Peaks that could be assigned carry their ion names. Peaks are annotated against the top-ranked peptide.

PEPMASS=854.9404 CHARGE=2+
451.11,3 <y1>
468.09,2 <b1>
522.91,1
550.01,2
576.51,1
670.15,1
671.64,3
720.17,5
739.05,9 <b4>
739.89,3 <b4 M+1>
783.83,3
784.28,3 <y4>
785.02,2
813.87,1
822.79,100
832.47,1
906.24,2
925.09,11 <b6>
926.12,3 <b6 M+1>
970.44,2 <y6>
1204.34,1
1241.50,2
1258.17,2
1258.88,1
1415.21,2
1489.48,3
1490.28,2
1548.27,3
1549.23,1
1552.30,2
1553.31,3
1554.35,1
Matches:
  (tmtpro)-M(diox)VGDADSM(ox)VK(tmtpro) - 40%
Observed mass: 1707.866 Da

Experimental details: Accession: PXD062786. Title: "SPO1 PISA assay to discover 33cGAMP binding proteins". Biological source: Bacillus phage SPO1. The study asks which proteins in Bacillus phage SPO1-infected cell lysate bind the bacterial immune signal 3′3′-cGAMP, as part of discovering the anti-CBASS protein Acb4. Lysates were incubated with buffer, 3′3′-cGAMP or 3′3′-cGG, heated across a temperature gradient, and the soluble proteins were compared by TMT-multiplexed proteome integral solubility alteration (PISA) proteomics. Sample details: material: phage-infected cell lysate; extract: soluble protein after heat treatment (PISA); multiplexed conditions: buffer control, 3′3′-cGAMP 200 µM, 3′3′-cGG 200 µM; heat gradient 48–58 °C. Enzyme used for proteolysis: trypsin. MS2 spectra: CID, acquired on Orbitrap Eclipse. Fragment tolerance: 0.5 m/z.